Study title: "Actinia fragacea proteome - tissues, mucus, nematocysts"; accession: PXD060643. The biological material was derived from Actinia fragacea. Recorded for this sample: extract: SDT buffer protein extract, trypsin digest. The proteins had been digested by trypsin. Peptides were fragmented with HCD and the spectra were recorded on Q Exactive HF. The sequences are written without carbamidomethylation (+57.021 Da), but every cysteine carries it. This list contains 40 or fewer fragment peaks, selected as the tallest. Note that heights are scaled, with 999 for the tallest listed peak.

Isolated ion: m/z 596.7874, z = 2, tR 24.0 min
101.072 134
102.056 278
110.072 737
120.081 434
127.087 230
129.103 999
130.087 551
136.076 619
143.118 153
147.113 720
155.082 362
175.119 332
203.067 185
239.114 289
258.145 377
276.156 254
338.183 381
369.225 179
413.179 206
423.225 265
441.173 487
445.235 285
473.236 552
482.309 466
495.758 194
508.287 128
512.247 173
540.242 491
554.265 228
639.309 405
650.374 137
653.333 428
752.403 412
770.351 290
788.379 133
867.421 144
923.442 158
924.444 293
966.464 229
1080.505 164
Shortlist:
1. SDTHVVMFEK (confidence 0.99)
PTMs: none
Chemical formula: C52H81N13O17S
Mass error: +0.7 ppm
Matched intensity: 67%
Backbone bonds with an ion: 8 of 9
Protein match: Neprilysin-like (LOC116290885, A0A6P8HBR9)
Position in protein: 224-233
Order not shown by the fragments: S1-D2
Explained peaks: imm(E) (102.056), imm(H) (110.072), imm(F) (120.081), y1-H2O (129.103), y1-NH3 (130.087), y1 (147.113), b2 (203.067), internal TH (239.114), y2-H2O (258.145), y2 (276.156), internal THV (338.183), a4 (413.179), y3 (423.225), b4 (441.173), y7++ (445.235), y8++ (495.758), a5 (512.247), b5 (540.242), y4 (554.265), b6 (639.309), y5 (653.333), y6 (752.403), b7 (770.351)